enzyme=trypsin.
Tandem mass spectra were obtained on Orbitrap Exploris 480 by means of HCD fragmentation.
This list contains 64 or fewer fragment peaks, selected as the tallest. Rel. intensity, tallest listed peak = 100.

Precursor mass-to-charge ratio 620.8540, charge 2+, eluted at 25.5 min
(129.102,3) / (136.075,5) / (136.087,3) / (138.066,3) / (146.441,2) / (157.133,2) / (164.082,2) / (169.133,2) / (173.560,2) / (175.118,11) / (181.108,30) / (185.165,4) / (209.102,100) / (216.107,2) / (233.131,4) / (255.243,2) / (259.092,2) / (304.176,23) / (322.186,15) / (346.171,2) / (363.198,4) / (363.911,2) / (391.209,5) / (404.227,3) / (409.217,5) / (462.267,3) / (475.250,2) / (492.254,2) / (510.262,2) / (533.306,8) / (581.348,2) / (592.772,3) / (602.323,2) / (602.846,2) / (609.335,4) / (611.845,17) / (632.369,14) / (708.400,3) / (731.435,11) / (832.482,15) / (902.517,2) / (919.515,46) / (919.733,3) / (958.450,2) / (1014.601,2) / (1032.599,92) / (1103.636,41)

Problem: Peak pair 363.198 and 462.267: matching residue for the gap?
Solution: Delta = 99.069; match: valine (V) (residue mass 99.068).

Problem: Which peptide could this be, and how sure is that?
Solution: HALSTVVAVTSR
How sure: 99%

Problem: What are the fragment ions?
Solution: 175.118 (y1); 363.198 (y3); 462.267 (y4); 533.306 (y5); 632.369 (y6); 731.435 (y7); 832.482 (y8); 919.515 (y9); 1032.599 (y10); 1103.636 (y11); 209.102 (b2); 322.186 (b3); 409.217 (b4); 510.262 (b5); 609.335 (b6); 708.400 (b7); 346.171 (y3-NH3); 304.176 (b3-H2O); 391.209 (b4-H2O); 492.254 (b5-H2O); 181.108 (a2); 611.845 (precursor-H2O²⁺)

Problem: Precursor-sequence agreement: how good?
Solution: The theoretical value, m/z 620.8540, yields a relative error of -0.1 ppm.

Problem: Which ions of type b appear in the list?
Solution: b2, b3, b4, b5, b6 and b7.